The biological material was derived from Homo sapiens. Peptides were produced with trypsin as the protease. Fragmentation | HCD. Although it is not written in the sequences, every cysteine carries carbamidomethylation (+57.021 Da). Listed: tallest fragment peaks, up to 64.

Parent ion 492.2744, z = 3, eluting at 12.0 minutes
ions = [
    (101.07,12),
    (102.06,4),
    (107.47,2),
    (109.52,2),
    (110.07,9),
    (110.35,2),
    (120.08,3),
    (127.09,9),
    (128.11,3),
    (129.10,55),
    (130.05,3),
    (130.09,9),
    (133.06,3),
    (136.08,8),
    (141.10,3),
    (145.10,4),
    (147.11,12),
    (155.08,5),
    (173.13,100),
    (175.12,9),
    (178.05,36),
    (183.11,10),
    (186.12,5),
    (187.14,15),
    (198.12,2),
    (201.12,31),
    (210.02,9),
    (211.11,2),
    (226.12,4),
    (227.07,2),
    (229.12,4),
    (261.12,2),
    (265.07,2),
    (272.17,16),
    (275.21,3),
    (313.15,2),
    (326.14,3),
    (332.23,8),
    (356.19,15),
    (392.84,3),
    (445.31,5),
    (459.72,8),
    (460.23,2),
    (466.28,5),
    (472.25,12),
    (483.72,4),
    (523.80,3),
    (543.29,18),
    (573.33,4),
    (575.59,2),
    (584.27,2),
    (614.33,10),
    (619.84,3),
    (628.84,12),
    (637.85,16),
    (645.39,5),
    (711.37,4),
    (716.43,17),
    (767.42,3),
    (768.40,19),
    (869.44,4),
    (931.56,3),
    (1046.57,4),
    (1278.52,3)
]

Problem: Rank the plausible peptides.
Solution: TVEVDSKAAEIGKK
Confidence: 99%

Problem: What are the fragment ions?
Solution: 102.06 immonium E; 129.10 y1-H2O; 130.09 y1-NH3; 147.11 y1; 173.13 a2; 183.11 b2-H2O; 186.12 internal-GK; 201.12 b2; 211.11 internal-VE-H2O; 229.12 internal-VE; 275.21 y2; 332.23 y3; 445.31 y4; 466.28 y9^2+; 523.80 y10^2+; 573.33 y11^2+; 628.84 y12-H2O^2+; 637.85 y12^2+; 645.39 y6; 716.43 y7; 931.56 y9; 1046.57 y10

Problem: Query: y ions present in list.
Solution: y1, y2, y3, y4, y6, y7, y9, y10, y11 and y12.

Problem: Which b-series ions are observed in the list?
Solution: b2.

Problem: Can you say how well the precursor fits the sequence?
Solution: We calculate m/z 492.2752, so the error is -1.7 ppm.